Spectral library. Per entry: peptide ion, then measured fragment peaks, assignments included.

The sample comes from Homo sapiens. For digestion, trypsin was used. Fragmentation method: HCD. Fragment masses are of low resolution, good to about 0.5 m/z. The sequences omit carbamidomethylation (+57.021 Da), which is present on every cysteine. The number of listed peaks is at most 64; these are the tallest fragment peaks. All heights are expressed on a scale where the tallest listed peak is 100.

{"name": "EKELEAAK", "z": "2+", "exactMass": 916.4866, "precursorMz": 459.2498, "Mz": [200.2,201.1,213.1,215.1,218.2,222.1,223.1,225.1,226.1,232.0,240.2,241.0,243.2,244.2,248.1,250.0,258.2,262.0,272.2,286.3,289.2,304.2,311.2,314.2,323.3,351.2,354.2,357.2,369.2,370.1,372.2,382.3,386.3,387.2,394.9,400.2,407.3,418.3,419.2,422.2,425.2,440.3,441.2,442.3,443.2,450.3,450.8,454.3,464.3,482.3,531.4,532.4,551.4,611.3,619.3,624.4,642.4,660.5,664.4,682.3,682.6,729.3,747.4,788.5], "I": [7,14,4,6,30,26,7,8,4,13,61,5,16,4,7,51,4,4,5,5,44,6,4,12,6,26,11,5,26,4,13,4,5,6,8,16,5,34,4,4,14,5,10,5,5,24,4,7,4,12,59,4,4,4,5,5,26,100,4,4,4,4,4,4], "annotation": ["y2-H2O","y2-NH3","","","y2","","","","","","b2-H2O","","","","","","b2","","y3-NH3","","y3","","","","","","","","b3-H2O","b3-H2O isotope","","","","b3","y7 2+","y4-H2O","","y4","y4 isotope","","","","","","","precursor-H2O 2+","","","","b4-H2O","y5","y5 isotope","","b5-H2O","","","y6-H2O","y6","","","","","","y7"]}
Posterior probability: 99%

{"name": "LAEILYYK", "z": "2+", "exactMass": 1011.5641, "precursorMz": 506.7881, "Mz": [201.1,205.1,209.2,210.1,211.1,212.1,213.3,215.2,225.0,227.2,229.2,233.2,235.2,243.1,244.1,246.1,249.2,261.1,262.1,264.1,265.2,277.2,278.2,286.2,292.2,296.2,299.2,305.1,310.2,314.2,327.0,338.3,345.2,356.2,382.1,390.2,399.4,406.2,427.3,449.2,463.1,473.3,474.1,477.1,481.2,489.2,491.2,501.3,519.3,545.4,560.3,562.3,586.4,586.9,590.5,647.3,664.3,699.5,810.5,828.5,829.1,829.6,899.6,900.5], "I": [26,13,7,57,5,14,5,16,7,15,7,9,6,32,5,6,8,8,8,6,6,20,9,5,13,16,19,7,75,61,6,19,7,50,7,13,8,6,23,6,6,90,6,7,7,7,7,7,14,7,6,11,53,7,13,7,6,45,18,98,5,6,100,9], "annotation": ["","","","","","","","","","","","","","","","","","","","","","","","a3","y2-H2O","b3-H2O","","","y2","b3","","","","","","","","","b4","","","y3","y3 isotope","","","","","","","","","","y4","","","","","y5","y6-H2O","y6","","","y7","y7 isotope"]}
Posterior probability: 99%